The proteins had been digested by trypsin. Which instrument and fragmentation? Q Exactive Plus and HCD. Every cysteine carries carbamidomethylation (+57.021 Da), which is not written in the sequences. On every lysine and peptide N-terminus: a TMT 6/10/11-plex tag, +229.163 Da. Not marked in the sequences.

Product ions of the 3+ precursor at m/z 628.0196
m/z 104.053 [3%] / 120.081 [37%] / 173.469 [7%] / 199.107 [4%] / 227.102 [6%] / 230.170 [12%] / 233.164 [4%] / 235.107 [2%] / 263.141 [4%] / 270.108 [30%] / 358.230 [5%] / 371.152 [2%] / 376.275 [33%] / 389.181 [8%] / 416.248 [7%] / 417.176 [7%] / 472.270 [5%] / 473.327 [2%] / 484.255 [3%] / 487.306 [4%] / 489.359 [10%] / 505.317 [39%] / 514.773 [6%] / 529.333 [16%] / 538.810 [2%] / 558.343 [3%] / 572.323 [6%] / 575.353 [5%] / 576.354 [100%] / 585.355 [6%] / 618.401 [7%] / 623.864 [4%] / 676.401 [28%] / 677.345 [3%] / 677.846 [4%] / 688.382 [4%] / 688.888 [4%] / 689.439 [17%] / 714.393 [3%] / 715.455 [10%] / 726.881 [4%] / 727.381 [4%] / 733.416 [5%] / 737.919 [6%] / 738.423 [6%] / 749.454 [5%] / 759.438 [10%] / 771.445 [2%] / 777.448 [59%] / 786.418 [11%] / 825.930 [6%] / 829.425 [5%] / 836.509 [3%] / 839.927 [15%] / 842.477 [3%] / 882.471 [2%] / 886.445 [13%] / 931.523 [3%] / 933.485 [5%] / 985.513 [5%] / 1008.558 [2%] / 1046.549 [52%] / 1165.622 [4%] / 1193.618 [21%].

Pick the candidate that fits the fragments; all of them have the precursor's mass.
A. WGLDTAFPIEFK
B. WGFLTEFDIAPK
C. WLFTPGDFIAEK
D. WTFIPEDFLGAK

Choice C (WLFTPGDFIAEK).

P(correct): 0.99
Matched peaks:
120.081: F immonium
199.107: internal-TP
230.170: cleaved tag
270.108: internal-PGD
371.152: internal-TPGD
376.275: y1
416.248: b1
417.176: internal-PGDF
487.306: y2-H2O
505.317: y2
529.333: b2
558.343: y3-H2O
576.354: y3
676.401: b3
689.439: y4
749.454: a4
759.438: b4-H2O
777.448: b4
836.509: y5
931.523: b6
1008.558: y7
1046.549: b7
1165.622: a8
1193.618: b8